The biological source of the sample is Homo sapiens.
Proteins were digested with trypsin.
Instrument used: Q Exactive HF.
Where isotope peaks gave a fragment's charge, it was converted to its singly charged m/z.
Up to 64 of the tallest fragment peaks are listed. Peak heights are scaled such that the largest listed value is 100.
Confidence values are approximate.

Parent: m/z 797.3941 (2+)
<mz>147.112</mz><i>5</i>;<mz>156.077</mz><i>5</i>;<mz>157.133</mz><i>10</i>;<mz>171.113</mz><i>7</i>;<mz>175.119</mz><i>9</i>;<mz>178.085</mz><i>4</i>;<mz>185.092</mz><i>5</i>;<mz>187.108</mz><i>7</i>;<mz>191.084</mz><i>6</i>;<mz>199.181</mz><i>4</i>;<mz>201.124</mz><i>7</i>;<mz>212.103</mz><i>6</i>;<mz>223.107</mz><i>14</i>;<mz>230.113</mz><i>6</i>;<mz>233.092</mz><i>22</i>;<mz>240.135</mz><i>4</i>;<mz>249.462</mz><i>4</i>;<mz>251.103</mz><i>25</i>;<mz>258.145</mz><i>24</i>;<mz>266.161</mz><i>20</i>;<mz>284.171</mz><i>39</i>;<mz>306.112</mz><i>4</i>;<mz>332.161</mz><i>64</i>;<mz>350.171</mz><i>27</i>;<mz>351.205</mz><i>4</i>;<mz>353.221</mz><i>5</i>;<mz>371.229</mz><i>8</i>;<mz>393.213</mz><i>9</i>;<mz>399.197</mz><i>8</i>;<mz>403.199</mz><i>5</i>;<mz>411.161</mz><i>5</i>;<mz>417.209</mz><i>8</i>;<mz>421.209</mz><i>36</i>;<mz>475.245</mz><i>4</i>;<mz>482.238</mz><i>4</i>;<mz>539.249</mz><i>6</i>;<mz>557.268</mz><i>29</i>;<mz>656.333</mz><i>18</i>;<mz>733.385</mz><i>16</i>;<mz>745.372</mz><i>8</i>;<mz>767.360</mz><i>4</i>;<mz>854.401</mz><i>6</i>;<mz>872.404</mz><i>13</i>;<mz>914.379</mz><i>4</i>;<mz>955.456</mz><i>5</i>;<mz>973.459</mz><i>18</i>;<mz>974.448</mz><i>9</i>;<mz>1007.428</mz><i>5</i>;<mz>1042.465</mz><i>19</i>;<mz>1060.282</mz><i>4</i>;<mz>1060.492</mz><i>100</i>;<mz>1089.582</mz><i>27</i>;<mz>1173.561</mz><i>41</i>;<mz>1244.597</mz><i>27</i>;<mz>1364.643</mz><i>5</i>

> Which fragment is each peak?
y1 +K at 147.112 | y2 +H at 284.171 | y3 +D at 399.197 | y5 +GT at 557.268 | y6 +V at 656.333 | y8 +SE at 872.404 | y9 +T at 973.459 | y10 +S at 1060.492 | y11 +I at 1173.561 | y12 +A at 1244.597 | b2 +YS at 251.103 | b3 +V at 350.171 | b4 +A at 421.209 | y2-H2O at 266.161 | y4-H2O at 482.238 | y5-H2O at 539.249 | y7-H2O at 767.360 | y8-H2O at 854.401 | y9-H2O at 955.456 | y10-H2O at 1042.465 | b2-H2O at 233.092 | b3-H2O at 332.161 | b4-H2O at 403.199 | a2 at 223.107 | a4 at 393.213 | internal VA at 171.113 | internal SV at 187.108 | internal IS at 201.124 | internal SVA-H2O at 240.135 | internal SVA at 258.145 | internal SVAI at 371.229 | internal GTDH at 411.161

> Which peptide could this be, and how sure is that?
  YSVAISTSEVGTDHK	firm

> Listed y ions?
y1, y2, y3, y5, y6, y8, y9, y10, y11 and y12.